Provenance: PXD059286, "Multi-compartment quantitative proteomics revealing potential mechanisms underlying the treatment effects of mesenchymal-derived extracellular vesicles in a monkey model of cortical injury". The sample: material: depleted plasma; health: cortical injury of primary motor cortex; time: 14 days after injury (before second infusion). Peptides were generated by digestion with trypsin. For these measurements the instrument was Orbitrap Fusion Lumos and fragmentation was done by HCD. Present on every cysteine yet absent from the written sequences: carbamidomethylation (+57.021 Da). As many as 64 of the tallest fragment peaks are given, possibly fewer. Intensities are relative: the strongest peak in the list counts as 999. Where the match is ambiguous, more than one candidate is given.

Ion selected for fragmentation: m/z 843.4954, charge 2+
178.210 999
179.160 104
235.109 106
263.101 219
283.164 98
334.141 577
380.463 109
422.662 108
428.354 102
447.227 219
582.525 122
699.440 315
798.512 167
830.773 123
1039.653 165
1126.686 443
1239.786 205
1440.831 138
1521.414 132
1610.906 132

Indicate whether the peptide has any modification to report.
No modification to report.

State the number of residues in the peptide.
Its length is 15 residues.

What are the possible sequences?
- DFALLSLQVPLKDVK | 99%

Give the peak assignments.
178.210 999 ?
179.160 104 ?
235.109 106 a2
263.101 219 b2
283.164 98 ?
334.141 577 b3
380.463 109 ?
422.662 108 ?
428.354 102 ?
447.227 219 b4
582.525 122 ?
699.440 315 y6
798.512 167 y7
830.773 123 ?
1039.653 165 y9
1126.686 443 y10
1239.786 205 y11
1440.831 138 b13
1521.414 132 ?
1610.906 132 ?

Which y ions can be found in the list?
y6, y7, y9, y10 and y11.

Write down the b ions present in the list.
b2, b3, b4 and b13.